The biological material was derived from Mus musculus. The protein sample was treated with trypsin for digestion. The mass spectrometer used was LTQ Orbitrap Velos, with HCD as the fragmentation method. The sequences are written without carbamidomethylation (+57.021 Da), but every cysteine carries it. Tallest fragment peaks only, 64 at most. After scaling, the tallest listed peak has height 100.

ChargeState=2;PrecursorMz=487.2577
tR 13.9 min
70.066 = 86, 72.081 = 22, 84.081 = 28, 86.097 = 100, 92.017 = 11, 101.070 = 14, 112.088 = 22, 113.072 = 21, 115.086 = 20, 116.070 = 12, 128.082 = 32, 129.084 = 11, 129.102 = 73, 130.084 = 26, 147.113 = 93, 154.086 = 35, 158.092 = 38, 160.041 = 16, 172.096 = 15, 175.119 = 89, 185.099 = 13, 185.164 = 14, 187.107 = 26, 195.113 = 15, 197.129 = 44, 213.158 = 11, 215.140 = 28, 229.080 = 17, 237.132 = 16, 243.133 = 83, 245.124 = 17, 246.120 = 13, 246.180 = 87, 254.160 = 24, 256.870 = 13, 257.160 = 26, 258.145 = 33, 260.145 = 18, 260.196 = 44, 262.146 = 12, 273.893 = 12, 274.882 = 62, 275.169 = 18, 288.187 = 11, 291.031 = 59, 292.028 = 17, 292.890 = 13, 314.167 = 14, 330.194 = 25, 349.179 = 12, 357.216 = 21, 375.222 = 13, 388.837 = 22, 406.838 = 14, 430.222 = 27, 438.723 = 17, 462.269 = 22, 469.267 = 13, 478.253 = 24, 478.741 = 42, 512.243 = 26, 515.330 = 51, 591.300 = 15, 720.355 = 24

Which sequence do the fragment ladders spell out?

Precursor: m/z 487.2577; charge: 2+; neutral mass: 972.501 Da.

Reading from the C-terminal end, the y series starts at water plus a proton (19.018):
y1 175.119: +156.101 = R
y2 262.146: +87.027 = S
y3 349.179: +87.033 = S
y4 462.269: +113.090 = L/I
y5 591.300: +129.031 = E
y6 720.355: +129.055 = E
From the last y ion up to MH+: 253.15 = a gap, perhaps P + R

The b series goes from the N-terminus, and its starting value is a proton (1.007):
b2 254.160: +253.153 = a gap, perhaps P + R
b4 512.243: +258.083 = a mass that would fit E + E

Putting the steps together: <gap 253.153>EELSSR. This is not a full sequence. Mass does not tell L from I, so L stands for either.

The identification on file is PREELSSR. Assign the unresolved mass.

253.153 = PR (calculated 253.154)
The peptide's calculated mass is 972.499 Da.

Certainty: 99%
Fragment annotation: 175.119 -> y1 +R; 262.146 -> y2 +S; 349.179 -> y3 +S; 462.269 -> y4 +L; 591.300 -> y5 +E; 720.355 -> y6 +E; 438.723 -> y7++ +R; 254.160 -> b2 +PR; 512.243 -> b4 +EE; 158.092 -> y1-NH3; 245.124 -> y2-NH3; 430.222 -> y7-NH3++; 237.132 -> b2-NH3; 478.253 -> prec-H2O++; 478.741 -> prec-NH3++; 70.066 -> imm P; 86.097 -> imm L/I